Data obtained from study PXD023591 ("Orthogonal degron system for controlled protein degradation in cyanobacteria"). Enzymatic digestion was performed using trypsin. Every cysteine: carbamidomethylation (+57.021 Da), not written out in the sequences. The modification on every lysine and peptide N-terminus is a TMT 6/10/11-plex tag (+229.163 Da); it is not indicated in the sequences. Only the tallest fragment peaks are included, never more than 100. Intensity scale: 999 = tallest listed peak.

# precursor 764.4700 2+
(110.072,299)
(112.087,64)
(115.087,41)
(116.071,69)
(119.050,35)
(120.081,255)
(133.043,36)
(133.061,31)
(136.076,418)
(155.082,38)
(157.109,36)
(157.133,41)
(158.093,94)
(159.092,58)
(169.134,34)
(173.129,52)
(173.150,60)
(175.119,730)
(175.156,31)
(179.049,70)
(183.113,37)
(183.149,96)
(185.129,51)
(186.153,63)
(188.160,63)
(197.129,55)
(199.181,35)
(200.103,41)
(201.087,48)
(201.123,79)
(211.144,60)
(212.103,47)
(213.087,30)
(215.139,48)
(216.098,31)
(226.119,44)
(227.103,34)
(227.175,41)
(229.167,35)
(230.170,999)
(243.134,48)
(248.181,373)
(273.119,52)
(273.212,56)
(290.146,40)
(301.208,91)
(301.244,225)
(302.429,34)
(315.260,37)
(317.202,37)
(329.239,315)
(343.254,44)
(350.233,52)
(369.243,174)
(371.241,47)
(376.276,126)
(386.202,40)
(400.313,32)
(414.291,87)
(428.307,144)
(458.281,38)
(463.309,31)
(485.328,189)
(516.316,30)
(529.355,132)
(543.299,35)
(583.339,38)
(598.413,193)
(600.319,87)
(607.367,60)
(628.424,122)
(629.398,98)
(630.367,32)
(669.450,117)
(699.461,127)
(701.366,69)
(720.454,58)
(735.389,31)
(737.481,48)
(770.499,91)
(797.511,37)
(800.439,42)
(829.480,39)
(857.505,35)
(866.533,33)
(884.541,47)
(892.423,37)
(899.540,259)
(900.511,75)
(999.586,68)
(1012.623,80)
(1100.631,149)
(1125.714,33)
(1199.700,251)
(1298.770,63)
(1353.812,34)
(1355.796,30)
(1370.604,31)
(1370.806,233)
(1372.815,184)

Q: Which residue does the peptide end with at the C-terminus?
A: Arginine, R.

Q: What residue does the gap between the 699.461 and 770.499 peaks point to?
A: With a residue mass of 71.037, alanine (A) matches the gap of 71.038.

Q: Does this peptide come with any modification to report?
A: No, nothing to report.

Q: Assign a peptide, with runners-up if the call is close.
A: VVTVAAELLLDR (0.99)

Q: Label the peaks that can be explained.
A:
y1: 175.119
y2: 290.146
y4: 516.316
y5: 629.398
y7: 829.480
y8: 900.511
y9: 999.586
y10: 1100.631
y11: 1199.700
b1: 329.239
b2: 428.307
b3: 529.355
b4: 628.424
b5: 699.461
b6: 770.499
b7: 899.540
b8: 1012.623
b9: 1125.714
b11: 1353.812
y1-H2O: 157.109
y1-NH3: 158.093
y2-NH3: 273.119
y3-NH3: 386.202
a1: 301.244
a2: 400.313
imm R-NH3: 112.087
cleaved tag: 230.170
Looks chimeric with: AIAIAQSLEAELDLPRPVR [z=3] - y3 371.241, b2 414.291, b3 485.328, b4 598.413, b5 669.450, y6 737.481, b6 797.511, b7 884.541